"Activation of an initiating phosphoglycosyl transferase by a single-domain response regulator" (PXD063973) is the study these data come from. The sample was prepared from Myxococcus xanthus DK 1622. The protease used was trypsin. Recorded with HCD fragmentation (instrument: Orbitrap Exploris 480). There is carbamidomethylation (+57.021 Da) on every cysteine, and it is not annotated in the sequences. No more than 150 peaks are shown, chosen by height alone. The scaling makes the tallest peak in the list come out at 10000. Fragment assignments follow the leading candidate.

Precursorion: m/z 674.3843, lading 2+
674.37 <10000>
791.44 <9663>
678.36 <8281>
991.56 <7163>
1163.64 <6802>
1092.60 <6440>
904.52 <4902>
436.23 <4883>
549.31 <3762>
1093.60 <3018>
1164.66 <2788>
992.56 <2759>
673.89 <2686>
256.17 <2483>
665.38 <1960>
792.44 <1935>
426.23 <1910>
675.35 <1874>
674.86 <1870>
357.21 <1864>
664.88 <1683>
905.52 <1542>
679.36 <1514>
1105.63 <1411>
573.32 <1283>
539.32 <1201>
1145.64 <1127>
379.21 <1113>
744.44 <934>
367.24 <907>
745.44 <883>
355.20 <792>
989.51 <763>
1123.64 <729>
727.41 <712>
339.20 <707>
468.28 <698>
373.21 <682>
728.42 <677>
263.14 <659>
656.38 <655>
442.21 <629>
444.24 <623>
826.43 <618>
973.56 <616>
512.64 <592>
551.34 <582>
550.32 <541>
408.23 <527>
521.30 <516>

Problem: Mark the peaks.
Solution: b(3) = 256.17, b(4)-18 = 339.20, b(4) = 357.21, internal-LATS = 373.21, y(3) = 379.21, b(5)-18 = 426.23, y(4) = 436.23, b(5) = 444.24, b(6)-18 = 539.32, y(5) = 549.31, y(5) M+1 = 550.32, y(11)-18(2+) = 573.32, prec-18(2+) = 665.38, y(6) = 678.36, y(6) M+1 = 679.36, y(7) = 791.44, y(7) M+1 = 792.44, y(8) = 904.52, y(8) M+1 = 905.52, y(9) = 991.56, y(9) M+1 = 992.56, y(10) = 1092.60, y(10) M+1 = 1093.60, y(11) = 1163.64

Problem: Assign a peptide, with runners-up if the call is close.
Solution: ALATSLLELGFGR 99%